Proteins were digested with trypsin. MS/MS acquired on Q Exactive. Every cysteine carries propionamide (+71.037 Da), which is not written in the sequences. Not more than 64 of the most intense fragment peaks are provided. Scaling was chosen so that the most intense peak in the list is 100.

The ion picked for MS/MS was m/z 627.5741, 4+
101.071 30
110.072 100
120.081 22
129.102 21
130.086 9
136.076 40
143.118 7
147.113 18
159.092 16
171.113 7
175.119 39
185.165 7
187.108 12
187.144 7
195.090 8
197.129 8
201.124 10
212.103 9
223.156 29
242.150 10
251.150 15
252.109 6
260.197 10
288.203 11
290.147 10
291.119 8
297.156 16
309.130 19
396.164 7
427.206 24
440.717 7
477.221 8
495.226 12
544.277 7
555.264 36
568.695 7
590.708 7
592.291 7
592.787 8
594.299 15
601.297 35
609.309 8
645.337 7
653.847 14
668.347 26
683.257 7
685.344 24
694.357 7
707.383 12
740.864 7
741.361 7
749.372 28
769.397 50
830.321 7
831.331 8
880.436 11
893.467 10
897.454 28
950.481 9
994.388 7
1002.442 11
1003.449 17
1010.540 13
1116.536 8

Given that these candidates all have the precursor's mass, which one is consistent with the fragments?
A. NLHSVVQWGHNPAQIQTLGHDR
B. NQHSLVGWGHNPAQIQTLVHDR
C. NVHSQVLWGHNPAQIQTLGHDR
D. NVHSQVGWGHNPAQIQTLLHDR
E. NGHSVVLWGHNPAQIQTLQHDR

E, sequence NGHSVVLWGHNPAQIQTLQHDR. Matched b and y ions by option: 5 for A, 5 for B, 5 for C, 5 for D and 21 for E.

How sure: 99%
Assigned peaks: [(110.072, "imm. H"), (769.397, "y6"), (175.119, "y1"), (555.264, "y4"), (601.297, "b11²⁺"), (101.071, "imm. Q"), (897.454, "y7"), (749.372, "b14²⁺"), (668.347, "y5"), (685.344, "b13²⁺"), (427.206, "y3"), (309.130, "b3"), (297.156, "int. PAQ"), (159.092, "imm. W"), (594.299, "b6"), (653.847, "y11²⁺"), (1010.540, "y8"), (707.383, "b7"), (187.108, "int. SV"), (495.226, "b5"), (880.436, "y7-NH3"), (893.467, "b8"), (290.147, "y2"), (242.150, "int. QI"), (212.103, "int. NP"), (950.481, "b9"), (477.221, "b5-H2O"), (195.090, "int. GH"), (592.787, "b11-NH3²⁺"), (291.119, "b3-H2O"), (694.357, "b19³⁺"), (544.277, "b10²⁺"), (396.164, "b4"), (592.291, "b11-H2O²⁺"), (440.717, "y7-NH3²⁺"), (741.361, "b14-NH3²⁺ isotope"), (740.864, "b14-NH3²⁺"), (645.337, "y11-NH3²⁺"), (252.109, "int. HN")]